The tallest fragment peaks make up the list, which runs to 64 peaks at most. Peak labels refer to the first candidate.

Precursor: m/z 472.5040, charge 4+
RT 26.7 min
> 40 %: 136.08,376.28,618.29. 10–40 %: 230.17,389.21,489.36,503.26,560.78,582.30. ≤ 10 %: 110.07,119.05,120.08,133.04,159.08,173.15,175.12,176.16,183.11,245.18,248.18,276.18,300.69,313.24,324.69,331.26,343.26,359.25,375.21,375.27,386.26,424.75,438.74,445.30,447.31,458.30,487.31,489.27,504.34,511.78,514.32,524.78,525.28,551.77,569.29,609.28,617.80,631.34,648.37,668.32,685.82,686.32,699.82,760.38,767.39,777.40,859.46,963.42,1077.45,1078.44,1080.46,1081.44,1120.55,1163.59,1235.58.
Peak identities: 376.28 y1 +K(+229.16), 489.36 y2 +I, 245.18 y2++, 648.37 b3 +(+229.16)-FRD, 324.69 b3++, 777.40 b4 +E, 389.21 b4++, 438.74 b5++ +V, 503.26 b6++ +E, 1120.55 b7 +D, 560.78 b7++, 1235.58 b8 +D, 618.29 b8++, 699.82 b9++ +Y, 359.25 y1-NH3, 631.34 b3-NH3, 760.38 b4-NH3, 551.77 b7-H2O++, 609.28 b8-H2O++, 120.08 immonium F, 136.08 immonium Y, 230.17 cleaved tag
Potential peptides:
1. (+229.16)-FRDEVEDDYIK(+229.16) - 99%
Share of listed intensity explained: 78%; Bond coverage: 8 of 10; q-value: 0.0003; Protein match: Testican-2 (SPOCK2, Q92563); Protein's organism: Homo sapiens; Precursor neutral mass: 1885.987 Da

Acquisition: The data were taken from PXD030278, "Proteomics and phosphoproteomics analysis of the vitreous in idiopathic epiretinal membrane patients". The sample under study is from Homo sapiens. The sample: material: vitreous humor. Proteolysis was carried out with trypsin. Spectra were recorded on Orbitrap Exploris 480 using HCD fragmentation.